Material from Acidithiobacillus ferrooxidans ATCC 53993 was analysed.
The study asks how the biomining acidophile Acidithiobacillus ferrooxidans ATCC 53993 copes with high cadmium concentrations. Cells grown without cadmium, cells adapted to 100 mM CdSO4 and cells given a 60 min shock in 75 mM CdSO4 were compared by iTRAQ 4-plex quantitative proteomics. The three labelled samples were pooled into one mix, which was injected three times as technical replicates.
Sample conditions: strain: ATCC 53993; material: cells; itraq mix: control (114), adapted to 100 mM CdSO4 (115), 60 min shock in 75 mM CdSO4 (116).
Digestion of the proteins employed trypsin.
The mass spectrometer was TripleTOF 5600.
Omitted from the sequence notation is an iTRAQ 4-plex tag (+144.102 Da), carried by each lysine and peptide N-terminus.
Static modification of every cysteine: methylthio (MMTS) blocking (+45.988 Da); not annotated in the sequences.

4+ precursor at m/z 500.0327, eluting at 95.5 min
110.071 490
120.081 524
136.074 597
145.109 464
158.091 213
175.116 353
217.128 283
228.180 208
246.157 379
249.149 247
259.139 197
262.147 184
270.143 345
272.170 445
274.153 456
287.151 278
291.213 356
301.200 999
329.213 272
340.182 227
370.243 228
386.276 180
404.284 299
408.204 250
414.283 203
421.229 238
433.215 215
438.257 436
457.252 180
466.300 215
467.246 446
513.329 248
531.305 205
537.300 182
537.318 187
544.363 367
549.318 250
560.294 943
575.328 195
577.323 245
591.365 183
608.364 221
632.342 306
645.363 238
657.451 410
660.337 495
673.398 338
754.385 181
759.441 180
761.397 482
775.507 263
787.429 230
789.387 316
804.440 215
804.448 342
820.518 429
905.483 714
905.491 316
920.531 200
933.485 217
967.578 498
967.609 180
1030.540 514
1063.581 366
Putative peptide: EFRLNEPFYIKPR
Est. probability: 99%
Chemical formula: C89[13C]6H145N23[15N]2O22
Calculated monoisotopic mass: 1996.1138 Da
Error: -6.1 ppm
Intensity explained: 44%
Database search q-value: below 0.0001
Organism: Acidithiobacillus ferrooxidans
Fragment assignments:
120.081 → imm F
136.074 → imm Y
145.109 → whole tag
158.091 → y1-NH3
175.116 → y1
246.157 → a1
272.170 → y2
274.153 → b1
467.246 → b6(2+)
531.305 → int(FRLN)
544.363 → y3
549.318 → a3
560.294 → b3-NH3
575.328 → y12(3+)
577.323 → b3
645.363 → y9-H2O(2+)
657.451 → y4
787.429 → b5-NH3
804.448 → b5
820.518 → y5
905.491 → a6
933.485 → b6
967.578 → y6
1030.540 → b7